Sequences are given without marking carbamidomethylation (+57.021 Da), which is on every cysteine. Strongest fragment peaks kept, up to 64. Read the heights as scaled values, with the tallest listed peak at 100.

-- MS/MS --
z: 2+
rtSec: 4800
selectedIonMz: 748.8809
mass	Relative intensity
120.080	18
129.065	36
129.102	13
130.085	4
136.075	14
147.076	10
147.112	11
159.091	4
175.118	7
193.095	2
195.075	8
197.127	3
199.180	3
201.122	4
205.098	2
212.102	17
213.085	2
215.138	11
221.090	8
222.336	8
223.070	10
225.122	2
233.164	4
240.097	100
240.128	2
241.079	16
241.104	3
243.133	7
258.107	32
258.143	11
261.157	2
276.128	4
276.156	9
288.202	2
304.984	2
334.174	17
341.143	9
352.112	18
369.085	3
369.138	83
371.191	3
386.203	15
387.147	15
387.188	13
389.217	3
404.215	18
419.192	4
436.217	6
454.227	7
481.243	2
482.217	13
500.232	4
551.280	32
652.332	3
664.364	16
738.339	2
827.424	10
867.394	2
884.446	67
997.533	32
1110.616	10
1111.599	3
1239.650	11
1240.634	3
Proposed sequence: EQELLGYLFQEK
How sure: 99%
Mods: none | Calculated mass: 1495.7559 Da | Precursor mass error: -5.8 ppm | Neutral mass: 1495.747 Da | Order taken from the database: E1-Q2
Assignments: 120.080 is immonium F | 129.102 is y1-H2O | 130.085 is y1-NH3 | 136.075 is immonium Y | 147.112 is y1 | 193.095 is internal GY-CO | 215.138 is internal EL-CO | 221.090 is internal GY | 225.122 is internal EL-H2O | 233.164 is internal LF-CO | 240.097 is b2-H2O | 241.079 is b2-NH3 | 243.133 is internal EL | 258.107 is b2 | 258.143 is y2-H2O | 261.157 is internal LF | 276.156 is y2 | 334.174 is internal LGY | 369.138 is b3-H2O | 371.191 is internal QEL | 386.203 is y3-H2O | 387.147 is b3 | 387.188 is y3-NH3 | 389.217 is internal LFQ | 404.215 is y3 | 481.243 is internal GYLF | 482.217 is b4-H2O | 500.232 is b4 | 551.280 is y4 | 652.332 is b6-H2O | 664.364 is y5 | 827.424 is y6 | 884.446 is y7 | 997.533 is y8 | 1110.616 is y9 | 1239.650 is y10

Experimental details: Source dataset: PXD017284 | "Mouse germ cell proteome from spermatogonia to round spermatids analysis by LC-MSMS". Sample source (organism): Mus musculus. Conditions of this sample: material: male germ cells; fraction: fraction 1. The protein sample was treated with trypsin for digestion. Instrument = Q Exactive HF; fragmentation = HCD.